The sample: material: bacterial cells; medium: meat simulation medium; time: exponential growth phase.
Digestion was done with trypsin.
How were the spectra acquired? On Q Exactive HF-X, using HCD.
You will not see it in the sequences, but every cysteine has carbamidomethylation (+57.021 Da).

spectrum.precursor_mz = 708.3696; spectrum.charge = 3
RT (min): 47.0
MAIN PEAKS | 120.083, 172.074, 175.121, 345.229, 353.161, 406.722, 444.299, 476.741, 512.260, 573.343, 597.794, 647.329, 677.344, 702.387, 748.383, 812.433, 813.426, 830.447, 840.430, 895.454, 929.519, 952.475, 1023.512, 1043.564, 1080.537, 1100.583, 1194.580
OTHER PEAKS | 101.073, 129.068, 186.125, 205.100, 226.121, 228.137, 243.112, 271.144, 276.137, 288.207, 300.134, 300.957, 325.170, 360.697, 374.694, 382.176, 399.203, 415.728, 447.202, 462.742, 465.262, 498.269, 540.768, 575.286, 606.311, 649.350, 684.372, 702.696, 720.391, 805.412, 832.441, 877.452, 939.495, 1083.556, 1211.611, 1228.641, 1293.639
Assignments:
830.447,y7
702.387,y6
345.229,y3
748.383,b8
120.083,immonium F
573.343,y5
952.475,b10
895.454,b9
647.329,b14^2
1194.580,b13
677.344,b7
444.299,y4
929.519,y8
1100.583,y10
1023.512,b11
813.426,y7-17
353.161,b4
476.741,b10^2
1080.537,b12
175.121,y1
597.794,b13^2
406.722,y7-18^2
812.433,y7-18
172.074,int GN
1043.564,y9
512.260,b11^2
540.768,b12^2
1083.556,y10-17
1228.641,y12
300.134,int GAGN
702.696,precursor-17^3
1293.639,b14
129.068,int GA
684.372,y6-18
649.350,a7
228.137,int NI
205.100,int FG
276.137,int AFG
1211.611,y12-17
271.144,int GNV
101.073,immonium Q
243.112,int AGN
877.452,y17-17^2
399.203,int GNVQ
288.207,y2
606.311,y12-17^2
720.391,a8
374.694,b8^2
465.262,y8^2
415.728,y7^2
Potential peptides:
1. ASGHPNIAFGAGNVQEEVGLR - 99%
Modified residues: none; Formula: C91H143N29O30; Mass error: +14.8 ppm; Bonds covered: 15 of 20; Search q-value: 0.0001; Source protein: M42 family metallopeptidase (RAK27_07355, A0AAW9JV50); Taxon: Carnobacterium maltaromaticum; Precursor neutral mass: 2122.087 Da; Stretches of unproven order: A1-H4, P5-I7